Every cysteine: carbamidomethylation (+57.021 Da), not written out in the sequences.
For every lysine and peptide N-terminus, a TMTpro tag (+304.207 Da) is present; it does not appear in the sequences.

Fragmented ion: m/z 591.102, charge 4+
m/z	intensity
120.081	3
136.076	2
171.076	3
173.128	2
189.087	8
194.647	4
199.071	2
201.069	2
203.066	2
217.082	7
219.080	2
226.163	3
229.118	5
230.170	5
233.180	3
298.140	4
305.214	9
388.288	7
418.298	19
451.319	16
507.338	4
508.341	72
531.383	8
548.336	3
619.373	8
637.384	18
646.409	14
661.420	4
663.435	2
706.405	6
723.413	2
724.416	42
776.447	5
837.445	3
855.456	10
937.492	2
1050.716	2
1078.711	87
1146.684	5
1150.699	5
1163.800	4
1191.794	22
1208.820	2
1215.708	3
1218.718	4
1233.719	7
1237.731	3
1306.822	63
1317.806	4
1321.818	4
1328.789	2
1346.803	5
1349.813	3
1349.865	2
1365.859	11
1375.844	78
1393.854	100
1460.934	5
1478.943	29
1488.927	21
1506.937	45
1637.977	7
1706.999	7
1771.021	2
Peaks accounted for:
ion	m/z
y1 +K	451.319
y1++	226.163
y2 +G	508.341
y3 +E	637.384
y4 +S	724.416
y5 +M	855.456
b1 +L	418.298
b2 +I	531.383
b3 +D	646.409
b4 +K	1078.711
b5 +L	1191.794
b6 +D	1306.822
b7 +S	1393.854
b8 +L	1506.937
b9 +M	1637.977
y3-H2O	619.373
y4-H2O	706.405
y5-H2O	837.445
b7-H2O	1375.844
b8-H2O	1488.927
b10-H2O	1706.999
a4	1050.716
a5	1163.800
a7	1365.859
a8	1478.943
int. SE-CO	189.087
int. SE-H2O	199.071
int. MS-H2O	201.069
int. DS	203.066
int. SE	217.082
int. MS	219.080
int. ID	229.118
int. DK	548.336
int. IDK	661.420
int. DKLD	776.447
cleaved tag	305.214
Sequences that fit:
1) LIDKLDSLMSEGK (0.99)
Modified residues: only the fixed ones
Monoisotopic mass: 2360.3807 Da
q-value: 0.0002
From protein: Dedicator of cytokinesis protein 4 (Dock4, A0A8I5ZNR8)
Organism: Rattus norvegicus
Precursor neutral mass: 2360.379 Da
Residues the ladder does not order: none

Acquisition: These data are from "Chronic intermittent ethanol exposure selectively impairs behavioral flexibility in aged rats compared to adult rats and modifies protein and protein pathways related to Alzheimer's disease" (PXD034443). Origin (species): Rattus norvegicus. Experimental condition: material: hippocampus; time: aged (70 weeks old at start); tmt mix: ethanol gavage and water gavage rats; fraction: 16. enzyme=trypsin. Recorded on Q Exactive HF.